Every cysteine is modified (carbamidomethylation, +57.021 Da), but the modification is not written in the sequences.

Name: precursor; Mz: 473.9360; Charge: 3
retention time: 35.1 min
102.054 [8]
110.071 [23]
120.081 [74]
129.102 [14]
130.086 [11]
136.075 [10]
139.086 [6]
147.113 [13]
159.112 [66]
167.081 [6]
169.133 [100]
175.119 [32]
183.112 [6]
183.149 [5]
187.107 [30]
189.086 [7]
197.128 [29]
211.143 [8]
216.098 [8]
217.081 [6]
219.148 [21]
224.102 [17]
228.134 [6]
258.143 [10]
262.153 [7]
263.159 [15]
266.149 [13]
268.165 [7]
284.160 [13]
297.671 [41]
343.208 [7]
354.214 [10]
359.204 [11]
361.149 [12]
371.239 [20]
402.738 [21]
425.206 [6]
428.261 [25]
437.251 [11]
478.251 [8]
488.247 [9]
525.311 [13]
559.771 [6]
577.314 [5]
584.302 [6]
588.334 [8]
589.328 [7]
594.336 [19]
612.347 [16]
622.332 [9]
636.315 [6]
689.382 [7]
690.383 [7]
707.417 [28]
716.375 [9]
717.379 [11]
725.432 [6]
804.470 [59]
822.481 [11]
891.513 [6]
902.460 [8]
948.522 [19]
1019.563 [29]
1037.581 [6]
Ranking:
- PVSVAGSPLSPGPVR: very high
Formula: C63H106N18O19
Error: -1.4 ppm
Bonds covered: 10 of 14
Observed mass: 1418.786 Da
Residues the ladder does not order: P1-V2, A5-S7, P13-V14
Explained peaks:
102.054 [8] "n/a"
110.071 [23] "n/a"
120.081 [74] "n/a"
129.102 [14] "n/a"
130.086 [11] "n/a"
136.075 [10] "n/a"
139.086 [6] "n/a"
147.113 [13] "n/a"
159.112 [66] "internal VS-CO"
167.081 [6] "n/a"
169.133 [100] "a2"
175.119 [32] "y1"
183.112 [6] "n/a"
183.149 [5] "internal PL-CO"
187.107 [30] "internal VS"
189.086 [7] "n/a"
197.128 [29] "b2"
211.143 [8] "internal PL"
216.098 [8] "internal AGS"
217.081 [6] "n/a"
219.148 [21] "n/a"
224.102 [17] "n/a"
228.134 [6] "internal VAG"
258.143 [10] "internal SVA"
262.153 [7] "n/a"
263.159 [15] "y5^2"
266.149 [13] "b3-H2O"
268.165 [7] "n/a"
284.160 [13] "b3"
297.671 [41] "y6-H2O^2"
343.208 [7] "n/a"
354.214 [10] "y3-NH3"
359.204 [11] "n/a"
361.149 [12] "n/a"
371.239 [20] "y3"
402.738 [21] "y8-H2O^2"
425.206 [6] "n/a"
428.261 [25] "y4"
437.251 [11] "n/a"
478.251 [8] "n/a"
488.247 [9] "n/a"
525.311 [13] "y5"
559.771 [6] "n/a"
577.314 [5] "n/a"
584.302 [6] "n/a"
588.334 [8] "n/a"
589.328 [7] "n/a"
594.336 [19] "y6-H2O"
612.347 [16] "y6"
622.332 [9] "n/a"
636.315 [6] "n/a"
689.382 [7] "n/a"
690.383 [7] "n/a"
707.417 [28] "y7-H2O"
716.375 [9] "n/a"
717.379 [11] "n/a"
725.432 [6] "y7"
804.470 [59] "y8-H2O"
822.481 [11] "y8"
891.513 [6] "y9-H2O"
902.460 [8] "n/a"
948.522 [19] "y10-H2O"
1019.563 [29] "y11-H2O"
1037.581 [6] "y11"

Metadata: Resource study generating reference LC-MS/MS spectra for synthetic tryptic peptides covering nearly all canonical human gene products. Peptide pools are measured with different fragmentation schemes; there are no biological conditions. The sample: run type: standard. Ions fragmented via HCD. No biological sample was used; the peptides were synthesised.